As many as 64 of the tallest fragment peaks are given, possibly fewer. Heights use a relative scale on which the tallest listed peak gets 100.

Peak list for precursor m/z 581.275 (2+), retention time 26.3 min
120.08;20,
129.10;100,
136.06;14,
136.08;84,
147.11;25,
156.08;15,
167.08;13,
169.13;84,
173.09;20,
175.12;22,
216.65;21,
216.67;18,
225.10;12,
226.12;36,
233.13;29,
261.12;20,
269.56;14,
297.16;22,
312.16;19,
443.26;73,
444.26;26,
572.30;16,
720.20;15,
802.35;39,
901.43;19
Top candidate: YPVDDEPQAK [0.99]
Chemical formula: C51H76N12O19
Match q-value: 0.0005
Protein match: 60S ribosomal protein L6-B (ALT_8142, A0AAN4TDR9)
Protein positions: 28-37
Termini: one end was not made by the enzyme
Order not fixed by the main ion series: Y1-P2, P7-A9
Labelled peaks:
120.08;20 unassigned,
129.10;100 y1-H2O,
136.06;14 unassigned,
136.08;84 immonium Y,
147.11;25 y1,
156.08;15 unassigned,
167.08;13 unassigned,
169.13;84 unassigned,
173.09;20 unassigned,
175.12;22 unassigned,
216.65;21 unassigned,
216.67;18 unassigned,
225.10;12 unassigned,
226.12;36 unassigned,
233.13;29 a2,
261.12;20 b2,
269.56;14 unassigned,
297.16;22 internal PQA,
312.16;19 internal PVD,
443.26;73 y4,
444.26;26 unassigned,
572.30;16 y5,
720.20;15 unassigned,
802.35;39 y7,
901.43;19 y8

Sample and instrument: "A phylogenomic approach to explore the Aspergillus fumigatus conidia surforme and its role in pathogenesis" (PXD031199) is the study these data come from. Experimental condition: material: conidial surface peptides (trypsin shaving); medium: potato dextrose agar. The digest was prepared with trypsin. Data were collected on Q Exactive HF.